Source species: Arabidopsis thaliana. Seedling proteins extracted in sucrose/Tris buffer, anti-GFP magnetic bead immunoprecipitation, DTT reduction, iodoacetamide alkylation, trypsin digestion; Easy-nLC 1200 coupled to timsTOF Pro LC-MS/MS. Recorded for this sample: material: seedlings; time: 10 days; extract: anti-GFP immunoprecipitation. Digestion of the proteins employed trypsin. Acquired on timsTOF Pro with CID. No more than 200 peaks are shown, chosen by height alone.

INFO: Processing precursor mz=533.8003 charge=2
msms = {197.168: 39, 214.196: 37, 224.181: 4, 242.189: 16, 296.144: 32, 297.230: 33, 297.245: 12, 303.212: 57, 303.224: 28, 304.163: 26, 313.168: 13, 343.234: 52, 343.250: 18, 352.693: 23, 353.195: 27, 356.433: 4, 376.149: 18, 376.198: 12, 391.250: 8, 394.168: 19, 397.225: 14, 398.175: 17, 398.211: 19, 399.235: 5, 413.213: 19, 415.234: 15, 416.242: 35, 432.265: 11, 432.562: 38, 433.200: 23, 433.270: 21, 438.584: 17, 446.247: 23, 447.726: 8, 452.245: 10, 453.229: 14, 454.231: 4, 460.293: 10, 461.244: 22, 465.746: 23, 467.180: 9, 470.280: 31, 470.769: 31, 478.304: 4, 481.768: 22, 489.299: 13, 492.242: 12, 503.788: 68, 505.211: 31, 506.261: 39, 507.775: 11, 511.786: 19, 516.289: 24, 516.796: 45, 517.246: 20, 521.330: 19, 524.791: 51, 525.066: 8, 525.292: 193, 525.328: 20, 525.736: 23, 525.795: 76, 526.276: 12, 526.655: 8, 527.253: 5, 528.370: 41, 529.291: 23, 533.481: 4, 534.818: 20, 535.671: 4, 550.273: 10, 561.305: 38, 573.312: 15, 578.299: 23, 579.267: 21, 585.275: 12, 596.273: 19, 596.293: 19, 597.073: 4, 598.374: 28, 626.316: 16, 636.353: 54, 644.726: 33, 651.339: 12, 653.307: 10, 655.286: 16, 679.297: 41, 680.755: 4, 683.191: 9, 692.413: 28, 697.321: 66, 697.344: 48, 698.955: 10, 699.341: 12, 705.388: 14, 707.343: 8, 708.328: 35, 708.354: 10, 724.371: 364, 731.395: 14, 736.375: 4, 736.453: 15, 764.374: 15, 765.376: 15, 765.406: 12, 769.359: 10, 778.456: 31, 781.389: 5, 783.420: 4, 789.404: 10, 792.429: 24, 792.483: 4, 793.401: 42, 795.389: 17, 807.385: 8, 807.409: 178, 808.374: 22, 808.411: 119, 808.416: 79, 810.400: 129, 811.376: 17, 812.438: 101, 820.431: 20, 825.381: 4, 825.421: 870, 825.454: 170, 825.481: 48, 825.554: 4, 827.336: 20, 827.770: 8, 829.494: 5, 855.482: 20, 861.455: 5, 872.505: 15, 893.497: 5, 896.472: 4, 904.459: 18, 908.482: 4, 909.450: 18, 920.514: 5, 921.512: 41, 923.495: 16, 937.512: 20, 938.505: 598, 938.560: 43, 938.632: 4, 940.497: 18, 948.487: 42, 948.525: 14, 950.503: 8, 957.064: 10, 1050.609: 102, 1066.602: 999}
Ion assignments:
* 1066.602 = precursor
* 825.421 = y(6)
* 938.505 = y(7)
* 724.371 = y(5)
* 525.292 = precursor-NH3^2+
* 807.409 = y(6)-H2O
* 808.411 = y(6)-H2O iso1
* 808.416 = y(6)-H2O iso1
* 525.795 = precursor-NH3^2+ iso1
* 303.212 = y(2)
* 343.234 = b(3)
* 524.791 = precursor-H2O^2+
* 561.305 = y(4)
* 214.196 = a(2)
* 461.244 = y(7)-NH3^2+
* 413.213 = y(6)^2+
* 242.189 = b(2)
* 415.234 = y(3)-NH3
* 432.265 = y(3)
* 707.343 = y(5)-NH3
* 224.181 = b(2)-H2O
Interpretation: KLTYEERK
Probability correct: 0.95
PTMs: none
Elemental formula: C47H79N13O15
Monoisotopic mass: 1065.5819 Da
Share of listed intensity explained: 57%
Bond coverage: 6 of 7
Residues whose order the peaks leave open: R7-K8